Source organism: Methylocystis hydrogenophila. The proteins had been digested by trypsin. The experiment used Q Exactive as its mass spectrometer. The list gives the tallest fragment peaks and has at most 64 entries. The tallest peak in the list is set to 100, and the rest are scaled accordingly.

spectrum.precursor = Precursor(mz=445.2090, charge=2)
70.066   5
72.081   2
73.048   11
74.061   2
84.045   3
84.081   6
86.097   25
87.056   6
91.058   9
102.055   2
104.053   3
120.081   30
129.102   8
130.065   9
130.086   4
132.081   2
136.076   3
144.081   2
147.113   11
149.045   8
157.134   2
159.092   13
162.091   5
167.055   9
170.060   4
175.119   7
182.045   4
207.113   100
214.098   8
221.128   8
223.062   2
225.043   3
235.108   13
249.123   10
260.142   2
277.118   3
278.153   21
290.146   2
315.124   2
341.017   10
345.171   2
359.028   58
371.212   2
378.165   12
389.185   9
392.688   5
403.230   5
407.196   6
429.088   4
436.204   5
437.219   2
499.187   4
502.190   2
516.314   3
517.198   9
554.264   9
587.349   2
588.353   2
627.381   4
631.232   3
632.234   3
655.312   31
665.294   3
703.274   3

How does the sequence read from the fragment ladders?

A precursor at m/z 445.2090 with charge 2+ means a neutral mass of 888.403 Da.

Reading the y ions from the C-terminus, with water plus a proton (19.018) as the start:
y1 147.113: +128.095 = K
y2 278.153: +131.040 = M
y3 407.196: +129.043 = E
y4 554.264: +147.068 = F
y5 655.312: +101.048 = T
Final y -> MH+: 234.10 = a gap consistent with A + Y, or F + S, or H + P

From these steps alone: <234.10>TFEMK.

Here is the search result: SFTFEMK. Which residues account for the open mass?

- SF: calculated 234.100, observed 234.10
Total: 888.405 Da calculated, 888.403 Da from the precursor.

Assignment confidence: 99%
Assigned peaks:
imm(T) 74.061
imm(E-H2O) 84.045
imm(K-NH3) 84.081
imm(E) 102.055
imm(M) 104.053
imm(F) 120.081
y1-H2O+ 129.102
y1-NH3+ 130.086
y1+ 147.113
a2+ 207.113
FT-CO internal 221.128
b2+ 235.108
FT internal 249.123
y2-H2O+ 260.142
FE internal 277.118
y2+ 278.153
TFE internal 378.165
y3-H2O+ 389.185
y6-H2O++ 392.688
y3+ 407.196
p-H2O++ 436.204
y4+ 554.264
y5+ 655.312
Further peaks fit a co-eluting peptide: DRDDELAILDR/3 at m/z 444.22, with y1+ 175.119, y2+ 290.146, y3+ 403.230, b4+ 502.190, y4+ 516.314, y5+ 587.349, b5+ 631.232